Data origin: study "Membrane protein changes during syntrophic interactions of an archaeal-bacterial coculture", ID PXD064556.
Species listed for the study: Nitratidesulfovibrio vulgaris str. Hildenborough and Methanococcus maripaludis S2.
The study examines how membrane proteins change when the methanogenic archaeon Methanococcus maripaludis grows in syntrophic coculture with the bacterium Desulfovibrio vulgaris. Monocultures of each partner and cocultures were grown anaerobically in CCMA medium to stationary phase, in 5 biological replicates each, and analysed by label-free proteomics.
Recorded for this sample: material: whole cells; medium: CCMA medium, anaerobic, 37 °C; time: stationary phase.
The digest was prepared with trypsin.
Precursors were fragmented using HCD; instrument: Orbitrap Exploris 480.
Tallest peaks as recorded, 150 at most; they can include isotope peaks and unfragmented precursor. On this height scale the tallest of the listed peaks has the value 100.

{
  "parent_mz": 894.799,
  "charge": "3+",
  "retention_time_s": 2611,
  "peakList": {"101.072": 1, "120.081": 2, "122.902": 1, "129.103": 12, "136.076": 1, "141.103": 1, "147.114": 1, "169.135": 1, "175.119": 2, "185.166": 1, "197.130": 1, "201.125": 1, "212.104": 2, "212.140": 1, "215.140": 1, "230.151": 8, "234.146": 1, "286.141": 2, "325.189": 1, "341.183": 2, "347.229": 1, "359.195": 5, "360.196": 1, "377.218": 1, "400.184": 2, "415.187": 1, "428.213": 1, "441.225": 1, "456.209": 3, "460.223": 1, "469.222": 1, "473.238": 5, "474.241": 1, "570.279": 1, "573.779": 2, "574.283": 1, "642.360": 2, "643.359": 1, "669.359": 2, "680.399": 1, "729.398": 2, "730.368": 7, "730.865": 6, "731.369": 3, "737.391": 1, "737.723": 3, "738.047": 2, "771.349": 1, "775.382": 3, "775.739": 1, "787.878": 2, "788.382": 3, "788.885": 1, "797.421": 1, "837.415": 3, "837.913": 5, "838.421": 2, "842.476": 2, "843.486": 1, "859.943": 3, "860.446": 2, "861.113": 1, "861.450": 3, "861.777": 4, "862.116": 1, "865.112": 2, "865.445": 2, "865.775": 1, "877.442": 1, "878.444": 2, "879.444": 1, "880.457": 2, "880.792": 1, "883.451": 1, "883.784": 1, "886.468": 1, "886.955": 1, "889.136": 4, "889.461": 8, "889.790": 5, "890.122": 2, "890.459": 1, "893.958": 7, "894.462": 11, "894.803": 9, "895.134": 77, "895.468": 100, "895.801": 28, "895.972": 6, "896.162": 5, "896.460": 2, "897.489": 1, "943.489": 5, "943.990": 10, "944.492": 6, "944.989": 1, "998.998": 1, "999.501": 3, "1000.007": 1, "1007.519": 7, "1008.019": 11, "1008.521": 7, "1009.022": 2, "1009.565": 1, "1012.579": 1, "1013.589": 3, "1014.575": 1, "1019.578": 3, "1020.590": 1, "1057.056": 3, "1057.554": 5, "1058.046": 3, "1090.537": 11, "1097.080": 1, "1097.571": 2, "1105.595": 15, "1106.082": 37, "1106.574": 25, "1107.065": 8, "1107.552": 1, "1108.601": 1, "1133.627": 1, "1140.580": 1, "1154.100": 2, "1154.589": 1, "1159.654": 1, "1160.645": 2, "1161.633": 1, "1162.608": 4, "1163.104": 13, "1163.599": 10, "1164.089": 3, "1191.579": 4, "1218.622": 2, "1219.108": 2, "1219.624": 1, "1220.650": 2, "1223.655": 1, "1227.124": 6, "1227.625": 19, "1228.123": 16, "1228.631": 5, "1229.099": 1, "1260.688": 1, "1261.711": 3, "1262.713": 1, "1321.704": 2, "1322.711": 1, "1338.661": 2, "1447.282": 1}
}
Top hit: TKENPVQVLVDALENSGPREETTR
P(correct): 99%
Modifications: none | Elemental formula: C112H188N34O42 | Theoretical neutral mass: 2681.3620 Da | Bonds covered: 13 of 23 | Residues whose order the peaks leave open: V8-L9, A12-E14, N15-E21
Interpreted peaks:
175.119 y1
377.218 y3
573.779 y10++
730.368 y13++
787.878 y14++
837.415 y15++
943.489 y17++
1007.519 y18++
1057.056 y19++
1105.595 y20++
1162.608 y21++
1227.124 y22++
861.113 y23+++
230.151 b2
359.195 b3
473.238 b4
669.359 b6
797.421 b7
1009.565 b9
1223.655 b11
998.998 y18-NH3++
1097.080 y20-NH3++
1154.100 y21-NH3++
1218.622 y22-NH3++
212.140 b2-H2O
341.183 b3-H2O
456.209 b4-NH3
889.461 b17-NH3++
889.136 precursor-NH3+++
894.803 precursor+++
286.141 VDA internal
325.189 PVQ internal
428.213 ALEN internal
101.072 Imm-Q
360.196 b3 isotope
474.241 b4 isotope
574.283 y10++ isotope
730.865 y13++ isotope
731.369 y13++ 2nd isotope
788.382 y14++ isotope
788.885 y14++ 2nd isotope
837.913 y15++ isotope
838.421 y15++ 2nd isotope
861.450 y23+++ isotope
861.777 y23+++ 2nd isotope
862.116 y23+++ 3rd isotope
943.990 y17++ isotope
944.492 y17++ 2nd isotope
944.989 y17++ 3rd isotope
999.501 y18-NH3++ isotope
1000.007 y18-NH3++ 2nd isotope
1008.019 y18++ isotope
1008.521 y18++ 2nd isotope
1009.022 y18++ 3rd isotope
1057.554 y19++ isotope
Probably mixed in: APGGWTSNPLESFVLSK/2 at m/z 895.47, with y1 147.114, y2 234.146, y3 347.229, b5 469.222, y6 680.399, b8 771.349, y9 1019.578, y10 1133.627, y12 1321.704